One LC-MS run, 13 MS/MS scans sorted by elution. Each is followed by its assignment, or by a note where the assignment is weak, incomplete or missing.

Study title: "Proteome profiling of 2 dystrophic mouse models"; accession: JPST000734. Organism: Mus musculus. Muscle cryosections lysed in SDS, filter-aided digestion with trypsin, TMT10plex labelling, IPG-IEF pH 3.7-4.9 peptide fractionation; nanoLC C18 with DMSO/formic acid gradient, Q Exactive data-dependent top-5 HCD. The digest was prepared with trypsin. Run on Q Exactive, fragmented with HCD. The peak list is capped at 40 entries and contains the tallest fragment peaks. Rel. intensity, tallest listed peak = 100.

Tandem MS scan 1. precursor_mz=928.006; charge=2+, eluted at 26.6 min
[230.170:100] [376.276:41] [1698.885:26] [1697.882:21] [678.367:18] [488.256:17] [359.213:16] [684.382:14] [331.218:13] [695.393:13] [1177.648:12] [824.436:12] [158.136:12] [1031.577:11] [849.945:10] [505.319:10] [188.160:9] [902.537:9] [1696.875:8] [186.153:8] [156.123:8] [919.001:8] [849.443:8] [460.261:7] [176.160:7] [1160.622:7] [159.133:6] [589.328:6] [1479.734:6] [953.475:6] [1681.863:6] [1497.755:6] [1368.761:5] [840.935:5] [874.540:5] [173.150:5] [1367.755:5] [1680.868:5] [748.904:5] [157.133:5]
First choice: [TMT6plex]-EEGK[TMT6plex]EEW[Trp->Kynurenin]EK[TMT6plex]
Confidence: 90%
Modifications: a TMT 6/10/11-plex tag on the N-terminus, a TMT 6/10/11-plex tag on K4, oxidation to kynurenine on W7 and a TMT 6/10/11-plex tag on K9
Elemental formula: C73[13C]12H134N15[15N]3O27
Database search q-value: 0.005
Labelled peaks: whole tag (230.170), a1 (331.218), b1 (359.213), y1 (376.276), a2 (460.261), b2 (488.256), y2 (505.319), y3-NH3 (678.367), y7++ (684.382), y3 (695.393), y8++ (748.904), y4 (824.436), a4 (874.540), b4 (902.537), precursor-H2O++ (919.001), y5 (953.475), b5 (1031.577), b6 (1160.622), y7 (1367.755), y7 isotope (1368.761), b8 (1479.734)

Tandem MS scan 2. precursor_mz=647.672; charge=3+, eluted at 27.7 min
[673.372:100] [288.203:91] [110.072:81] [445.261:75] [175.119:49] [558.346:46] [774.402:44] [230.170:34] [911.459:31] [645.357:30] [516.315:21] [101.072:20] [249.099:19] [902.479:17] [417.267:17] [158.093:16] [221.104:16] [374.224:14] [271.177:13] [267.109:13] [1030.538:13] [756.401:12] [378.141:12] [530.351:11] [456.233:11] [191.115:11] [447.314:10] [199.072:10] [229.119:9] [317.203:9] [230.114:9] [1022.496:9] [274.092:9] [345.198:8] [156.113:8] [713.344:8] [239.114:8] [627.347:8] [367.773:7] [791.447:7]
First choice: [TMT6plex]-SGAIDTQQHEEVELR
Confidence: 90%
Modifications: a TMT 6/10/11-plex tag on the N-terminus
Elemental formula: C78[13C]4H134N23[15N]O30
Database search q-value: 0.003
Labelled peaks: immonium Q (101.072), immonium H (110.072), y1-NH3 (158.093), y1 (175.119), internal-ID (229.119), internal-TQ (230.114), whole tag (230.170), internal-HE-CO (239.114), internal-HE-H2O (249.099), internal-HE (267.109), y2-NH3 (271.177), y2 (288.203), b1 (317.203), b2 (374.224), a3 (417.267), b3 (445.261), y7++ (456.233), y4 (516.315), a4 (530.351), b4 (558.346), y5-H2O (627.347), y5 (645.357), b5 (673.372), b11++ (713.344), y6 (774.402), b7 (902.479), y7 (911.459), y8-NH3 (1022.496), b8 (1030.538)

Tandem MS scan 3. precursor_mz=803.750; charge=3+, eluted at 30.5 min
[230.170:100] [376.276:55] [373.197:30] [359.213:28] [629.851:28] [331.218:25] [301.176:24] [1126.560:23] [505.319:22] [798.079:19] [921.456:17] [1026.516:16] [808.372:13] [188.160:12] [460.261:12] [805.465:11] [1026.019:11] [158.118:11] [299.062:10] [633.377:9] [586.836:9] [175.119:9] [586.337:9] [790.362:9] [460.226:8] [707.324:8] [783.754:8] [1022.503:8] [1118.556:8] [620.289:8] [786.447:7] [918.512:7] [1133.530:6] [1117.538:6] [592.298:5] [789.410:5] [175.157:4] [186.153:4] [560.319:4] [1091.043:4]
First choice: [TMT6plex]-ETC[Carbamidomethyl]STLTESPRN[Deamidated]GLQEK[TMT6plex]
Confidence: 95%
Modifications: a TMT 6/10/11-plex tag on the N-terminus, carbamidomethylation on C3, deamidation on N12 and a TMT 6/10/11-plex tag on K17
Elemental formula: C94[13C]8H171N25[15N]2O37S
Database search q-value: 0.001
Labelled peaks: whole tag (230.170), a1 (331.218), b1 (359.213), y1 (376.276), b2 (460.261), y2 (505.319), y8++ (586.337), y8++ isotope (586.836), a3 (592.298), b3 (620.289), y9++ (629.851), y3 (633.377), b4 (707.324), b5-H2O (790.362), precursor-NH3+++ (798.079), b5 (808.372), y6 (918.512), b6 (921.456), b7 (1022.503), y16++ (1026.019), y16++ isotope (1026.516), b8-H2O (1133.530)

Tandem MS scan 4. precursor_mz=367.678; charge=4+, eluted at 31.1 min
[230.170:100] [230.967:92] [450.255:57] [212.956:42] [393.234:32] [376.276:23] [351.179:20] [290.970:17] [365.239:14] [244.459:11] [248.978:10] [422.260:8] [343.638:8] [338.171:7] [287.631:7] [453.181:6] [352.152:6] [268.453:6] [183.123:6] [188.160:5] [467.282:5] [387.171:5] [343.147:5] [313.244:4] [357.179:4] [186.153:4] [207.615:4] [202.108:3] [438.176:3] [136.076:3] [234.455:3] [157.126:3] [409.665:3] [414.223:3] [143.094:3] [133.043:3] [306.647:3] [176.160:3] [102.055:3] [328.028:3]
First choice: [TMT6plex]-YGISDEC[Carbamidomethyl]K[TMT6plex] with a calcium ion in place of two protons (+37.947 Da) (unlocalised)
Confidence: 90%
Labelled peaks: immonium C(cam) (133.043), immonium Y (136.076), whole tag (230.170), y3-H2O++ (343.147), y3-NH3++ (343.638), y3++ (352.152), a1 (365.239), y1 (376.276), b1 (393.234), y4++ (409.665), a2 (422.260), b2 (450.255), y5++ (453.181)

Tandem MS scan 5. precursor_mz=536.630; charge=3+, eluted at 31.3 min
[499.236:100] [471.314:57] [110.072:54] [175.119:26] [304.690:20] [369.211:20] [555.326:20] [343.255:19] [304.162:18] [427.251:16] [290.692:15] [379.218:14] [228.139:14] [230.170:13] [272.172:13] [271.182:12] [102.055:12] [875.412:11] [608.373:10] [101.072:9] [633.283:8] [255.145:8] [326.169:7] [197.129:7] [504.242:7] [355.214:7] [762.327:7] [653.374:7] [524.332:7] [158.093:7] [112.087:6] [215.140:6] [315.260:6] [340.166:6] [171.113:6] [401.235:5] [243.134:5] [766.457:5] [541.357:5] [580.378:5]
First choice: [TMT6plex]-D[Dehydrated]GDPTQIELRPR
Confidence: 20%
Also possible: [TMT6plex]-DGD[Dehydrated]PTQIELRPR 20%
Same sequence; the site is what is uncertain.
Labelled peaks, assuming the first: immonium Q (101.072), immonium E (102.055), immonium R-NH3 (112.087), y1-NH3 (158.093), y1 (175.119), whole tag (230.170), y2-NH3 (255.145), y4++ (271.182), y2 (272.172), b3 (499.236), y4-NH3 (524.332), y4 (541.357), y9++ (555.326), y5-NH3 (653.374), y6-NH3 (766.457)

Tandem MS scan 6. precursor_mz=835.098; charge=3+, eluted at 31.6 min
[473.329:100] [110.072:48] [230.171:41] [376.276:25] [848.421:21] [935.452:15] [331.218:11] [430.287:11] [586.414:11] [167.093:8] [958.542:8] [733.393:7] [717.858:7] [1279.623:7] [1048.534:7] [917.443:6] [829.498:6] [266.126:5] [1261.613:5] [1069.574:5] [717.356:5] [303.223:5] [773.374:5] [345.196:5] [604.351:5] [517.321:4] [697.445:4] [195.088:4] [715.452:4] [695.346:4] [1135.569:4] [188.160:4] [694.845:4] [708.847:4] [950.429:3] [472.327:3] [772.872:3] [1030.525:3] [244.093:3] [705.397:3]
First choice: [TMT6plex]-TVSSEDSLSSGHQENELPK[TMT6plex] isolated at M+1
Confidence: 99%
Modifications: a TMT 6/10/11-plex tag on the N-terminus and a TMT 6/10/11-plex tag on K19
Elemental formula: C99[13C]8H174N26[15N]2O40
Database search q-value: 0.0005
Labelled peaks: immonium H (110.072), internal-GH-CO (167.093), internal-GH (195.088), whole tag (230.171), internal-EN (244.093), internal-HQ (266.126), a1 (303.223), b1 (331.218), y1 (376.276), b2 (430.287), y2 (473.329), b3 (517.321), y3 (586.414), b4 (604.351), y4-H2O (697.445), a5 (705.397), b12++ (708.847), y4 (715.452), b5 (733.393), b13++ (772.872), b13++ isotope (773.374), y5 (829.498), b6 (848.421), b7-H2O (917.443), b7 (935.452), b16-NH3++ (950.429), y6 (958.542), b8-H2O (1030.525), b8 (1048.534), y7-NH3 (1069.574), b9 (1135.569), b11-H2O (1261.613), b11 (1279.623)

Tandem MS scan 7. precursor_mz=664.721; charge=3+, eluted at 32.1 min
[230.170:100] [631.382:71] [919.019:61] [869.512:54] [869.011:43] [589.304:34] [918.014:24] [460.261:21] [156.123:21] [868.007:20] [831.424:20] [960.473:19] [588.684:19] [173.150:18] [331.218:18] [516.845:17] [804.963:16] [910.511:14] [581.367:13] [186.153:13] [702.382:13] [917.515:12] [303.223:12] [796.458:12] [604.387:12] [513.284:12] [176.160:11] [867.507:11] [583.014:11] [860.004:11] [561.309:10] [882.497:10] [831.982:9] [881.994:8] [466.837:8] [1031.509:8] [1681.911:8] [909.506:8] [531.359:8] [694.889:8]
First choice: [TMT6plex]-TEELEEAK[TMT6plex]K[Succinyl]K[TMT6plex]
Confidence: 90%
Modifications: a TMT 6/10/11-plex tag on the N-terminus, a TMT 6/10/11-plex tag on K8, succinylation on K9 and a TMT 6/10/11-plex tag on K10
Elemental formula: C79[13C]12H153N16[15N]3O29
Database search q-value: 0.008
Labelled peaks: whole tag (230.170), a1 (303.223), b1 (331.218), b2 (460.261), y4++ (516.845), a3 (561.309), y5++ (581.367), b3 (589.304), y2 (604.387), b8++ (694.889), b4 (702.382), b5 (831.424), b6 (960.473), b7 (1031.509)

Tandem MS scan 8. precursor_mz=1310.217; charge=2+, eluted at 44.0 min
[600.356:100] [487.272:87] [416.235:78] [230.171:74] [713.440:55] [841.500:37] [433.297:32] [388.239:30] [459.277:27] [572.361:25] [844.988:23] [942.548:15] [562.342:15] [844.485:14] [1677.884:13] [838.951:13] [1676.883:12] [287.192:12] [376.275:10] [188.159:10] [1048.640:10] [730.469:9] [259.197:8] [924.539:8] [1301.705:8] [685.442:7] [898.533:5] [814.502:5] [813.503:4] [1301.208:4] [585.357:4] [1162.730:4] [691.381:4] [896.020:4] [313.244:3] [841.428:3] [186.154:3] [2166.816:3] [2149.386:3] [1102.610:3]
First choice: [TMT6plex]-GEALLQTPEC[Carbamidomethyl]EIK[TMT6plex]EEGK[TMT6plex] isolated at M+1
Confidence: 99%
Modifications: a TMT 6/10/11-plex tag on the N-terminus, carbamidomethylation on C10, a TMT 6/10/11-plex tag on K13 and a TMT 6/10/11-plex tag on K17
Elemental formula: C105[13C]12H195N24[15N]3O37S
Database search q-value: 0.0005
Labelled peaks: whole tag (230.171), a1 (259.197), b1 (287.192), y1 (376.275), a2 (388.239), b2 (416.235), y2 (433.297), a3 (459.277), b3 (487.272), y3 (562.342), a4 (572.361), b4 (600.356), a5 (685.442), y4 (691.381), b5 (713.440), a6 (813.503), a6 isotope (814.502), y10++ (838.951), b6 (841.500), b7-H2O (924.539), b7 (942.548), y5 (1048.640), precursor-NH3++ (1301.208), precursor-NH3++ isotope (1301.705), y10 (1676.883), y10 isotope (1677.884)

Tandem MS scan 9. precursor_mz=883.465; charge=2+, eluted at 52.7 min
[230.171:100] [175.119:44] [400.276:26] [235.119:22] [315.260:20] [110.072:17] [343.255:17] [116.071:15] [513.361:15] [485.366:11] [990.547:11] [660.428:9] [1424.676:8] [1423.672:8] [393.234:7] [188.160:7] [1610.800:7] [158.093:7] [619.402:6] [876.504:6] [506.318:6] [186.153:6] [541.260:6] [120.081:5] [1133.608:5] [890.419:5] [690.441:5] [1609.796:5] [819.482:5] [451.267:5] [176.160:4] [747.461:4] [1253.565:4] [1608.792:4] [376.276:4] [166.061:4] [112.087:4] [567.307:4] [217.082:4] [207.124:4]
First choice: [TMT6plex]-IGIFSENE[Methyl]E[Methyl]VTDR
Confidence: 70%
Also possible: [TMT6plex]-IGIFSENE[Methyl]EVTD[Methyl]R 15%
Same sequence; the site is what is uncertain.
Labelled peaks, assuming the first: immonium R-NH3 (112.087), immonium F (120.081), y1-NH3 (158.093), y1 (175.119), internal-SE (217.082), whole tag (230.171), a1 (315.260), b1 (343.255), b2 (400.276), a3 (485.366), b3 (513.361), b4 (660.428), b5 (747.461), b6 (876.504), y7 (890.419), b7 (990.547), b8 (1133.608), y10 (1253.565), y12 (1423.672), y12 isotope (1424.676)

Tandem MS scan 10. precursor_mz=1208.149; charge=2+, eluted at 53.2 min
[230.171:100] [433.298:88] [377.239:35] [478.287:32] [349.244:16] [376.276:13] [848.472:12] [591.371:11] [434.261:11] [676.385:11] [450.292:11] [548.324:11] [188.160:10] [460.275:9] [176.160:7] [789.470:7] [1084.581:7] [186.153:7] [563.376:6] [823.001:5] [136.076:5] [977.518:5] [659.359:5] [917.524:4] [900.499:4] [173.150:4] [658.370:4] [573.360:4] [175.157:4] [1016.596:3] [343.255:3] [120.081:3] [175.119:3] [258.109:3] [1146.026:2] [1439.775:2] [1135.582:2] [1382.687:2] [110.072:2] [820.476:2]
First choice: [TMT6plex]-FTIE[Methyl]NEGTYTVQIQDGK[TMT6plex]
Confidence: 85%
Modifications: a TMT 6/10/11-plex tag on the N-terminus, methylation on E4 and a TMT 6/10/11-plex tag on K17
Elemental formula: C102[13C]8H173N23[15N]2O35
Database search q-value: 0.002
Labelled peaks: immonium F (120.081), immonium Y (136.076), whole tag (230.171), internal-E[Methyl]N (258.109), a1 (349.244), y1 (376.276), b1 (377.239), y2 (433.298), a2 (450.292), b2-H2O (460.275), b2 (478.287), y3 (548.324), a3 (563.376), b3-H2O (573.360), b3 (591.371), y4-H2O (658.370), y4-NH3 (659.359), y4 (676.385), y5 (789.470), a5 (820.476), b5 (848.472), y6-NH3 (900.499), y6 (917.524), b6 (977.518), y7 (1016.596), b8 (1135.582)

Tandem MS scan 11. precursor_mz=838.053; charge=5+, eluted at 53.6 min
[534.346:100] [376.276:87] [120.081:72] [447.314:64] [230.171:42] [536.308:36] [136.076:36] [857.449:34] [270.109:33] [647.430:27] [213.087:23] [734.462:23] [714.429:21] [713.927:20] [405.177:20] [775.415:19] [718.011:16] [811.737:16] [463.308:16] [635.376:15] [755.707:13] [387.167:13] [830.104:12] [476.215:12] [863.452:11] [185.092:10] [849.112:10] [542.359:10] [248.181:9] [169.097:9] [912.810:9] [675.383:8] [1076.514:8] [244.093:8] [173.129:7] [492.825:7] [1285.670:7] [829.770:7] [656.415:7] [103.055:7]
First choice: [TMT6plex]-FHK[TMT6plex]LVIDDVRPEDEGDYTFVPDGYALSLSAK[TMT6plex] isolated at M+2
Confidence: 90%
Modifications: a TMT 6/10/11-plex tag on the N-terminus, a TMT 6/10/11-plex tag on K3 and a TMT 6/10/11-plex tag on K31
Elemental formula: C183[13C]12H298N41[15N]3O57
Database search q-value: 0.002
Labelled peaks: immonium F (120.081), immonium Y (136.076), internal-PD-CO (185.092), internal-PD (213.087), whole tag (230.171), internal-PDG (270.109), y1 (376.276), y2 (447.314), b4++ (492.825), y3 (534.346), b5++ (542.359), y4 (647.430), b7++ (656.415), b8++ (713.927), b8++ isotope (714.429), y5 (734.462), b16+++ (775.415), b17+++ (829.770), b17+++ isotope (830.104), b18+++ (863.452), b18-H2O++ (1285.670)

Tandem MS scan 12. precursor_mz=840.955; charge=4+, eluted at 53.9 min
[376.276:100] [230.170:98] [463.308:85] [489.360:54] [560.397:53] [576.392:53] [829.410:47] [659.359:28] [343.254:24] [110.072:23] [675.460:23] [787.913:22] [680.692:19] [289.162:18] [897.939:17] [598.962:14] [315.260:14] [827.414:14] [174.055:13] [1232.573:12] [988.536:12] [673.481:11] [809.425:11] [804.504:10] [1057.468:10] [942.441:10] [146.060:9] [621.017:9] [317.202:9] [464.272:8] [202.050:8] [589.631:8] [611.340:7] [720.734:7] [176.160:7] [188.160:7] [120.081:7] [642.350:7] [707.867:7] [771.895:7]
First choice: [TMT6plex]-EK[TMT6plex]SEM[Oxidation]K[TMT6plex]MEIDDLASNMEVISK[TMT6plex] isolated at M+1
Confidence: 35%
Also possible: [TMT6plex]-EK[TMT6plex]SEMK[TMT6plex]M[Oxidation]EIDDLASNMEVISK[TMT6plex] isolated at M+1 30%; [TMT6plex]-EK[TMT6plex]SEMK[TMT6plex]MEIDDLASNM[Oxidation]EVISK[TMT6plex] isolated at M+1 25%
Same sequence; the site is what is uncertain.
Labelled peaks, assuming the first: whole tag (230.170), y1 (376.276), y2 (463.308), y3 (576.392), b10+++ (642.350), y4 (675.460), b11+++ (680.692), y5 (804.504)

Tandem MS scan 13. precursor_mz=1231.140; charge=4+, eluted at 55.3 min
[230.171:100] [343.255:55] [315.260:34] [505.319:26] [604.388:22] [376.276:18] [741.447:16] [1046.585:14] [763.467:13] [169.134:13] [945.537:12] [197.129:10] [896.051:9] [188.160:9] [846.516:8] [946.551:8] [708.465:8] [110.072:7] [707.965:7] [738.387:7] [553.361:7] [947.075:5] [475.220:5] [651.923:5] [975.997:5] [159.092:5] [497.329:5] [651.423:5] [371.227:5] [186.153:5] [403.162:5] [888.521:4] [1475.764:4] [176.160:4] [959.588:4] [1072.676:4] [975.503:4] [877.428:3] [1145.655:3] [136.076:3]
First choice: [TMT6plex]-IPGPPGK[TMT6plex]PVIYNVTSDGM[Oxidation]SLTWDAPVYDGGSEVTGFHVEK[TMT6plex] isolated at M+1
Confidence: 60%
Also possible: [TMT6plex]-IPGPPGK[TMT6plex]PVIYNVTSDGMSLTW[Oxidation]DAPVYDGGSEVTGFHVEK[TMT6plex] isolated at M+1 25%
Same sequence; the site is what is uncertain.
Labelled peaks, assuming the first: immonium H (110.072), immonium Y (136.076), immonium W (159.092), internal-PV-CO (169.134), internal-PV (197.129), whole tag (230.171), a1 (315.260), b1 (343.255), y4++ (371.227), y1 (376.276), internal-TWD (403.162), internal-PVYD (475.220), b3 (497.329), y2 (505.319), b7++ (553.361), y3 (604.388), b9++ (651.423), b9++ isotope (651.923), b10++ (707.965), internal-PGK[TMT6plex]PV (708.465), y12++ (738.387), y4 (741.447), internal-PGPPGK[TMT6plex] (763.467), b12++ (846.516), y14++ (877.428), y5 (888.521), b13++ (896.051), y6 (945.537), y16++ (975.503), y16++ isotope (975.997), y7 (1046.585), y8 (1145.655), y12 (1475.764)